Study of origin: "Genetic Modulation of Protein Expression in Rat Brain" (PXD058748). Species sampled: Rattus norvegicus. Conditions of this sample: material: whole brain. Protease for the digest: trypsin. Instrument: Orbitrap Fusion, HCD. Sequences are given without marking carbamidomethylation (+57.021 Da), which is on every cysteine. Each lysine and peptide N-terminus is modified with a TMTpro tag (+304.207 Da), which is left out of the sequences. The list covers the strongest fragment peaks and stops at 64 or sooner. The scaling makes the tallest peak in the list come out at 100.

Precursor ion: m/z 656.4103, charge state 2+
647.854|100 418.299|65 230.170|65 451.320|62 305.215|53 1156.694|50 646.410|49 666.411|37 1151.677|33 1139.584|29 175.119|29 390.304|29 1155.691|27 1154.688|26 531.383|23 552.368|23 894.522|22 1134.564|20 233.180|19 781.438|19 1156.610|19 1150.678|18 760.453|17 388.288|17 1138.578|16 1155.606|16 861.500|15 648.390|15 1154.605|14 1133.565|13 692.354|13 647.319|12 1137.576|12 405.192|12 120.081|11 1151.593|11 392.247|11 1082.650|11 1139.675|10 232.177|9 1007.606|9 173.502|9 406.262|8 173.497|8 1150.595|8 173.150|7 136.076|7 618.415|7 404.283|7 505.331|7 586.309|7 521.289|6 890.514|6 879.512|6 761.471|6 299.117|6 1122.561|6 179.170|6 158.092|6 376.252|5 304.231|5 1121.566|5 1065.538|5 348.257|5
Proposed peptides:
- LLSDGAK (tentative, 55%)
- anything else (tentative, 45%)
Neutral mass: 1310.806 Da
Interpreted peaks: 451.320 (y1) | 781.438 (y5) | 894.522 (y6) | 418.299 (b1) | 531.383 (b2) | 618.415 (b3) | 861.500 (b6) | 505.331 (y2-NH3) | 390.304 (a1) | 305.215 (whole tag)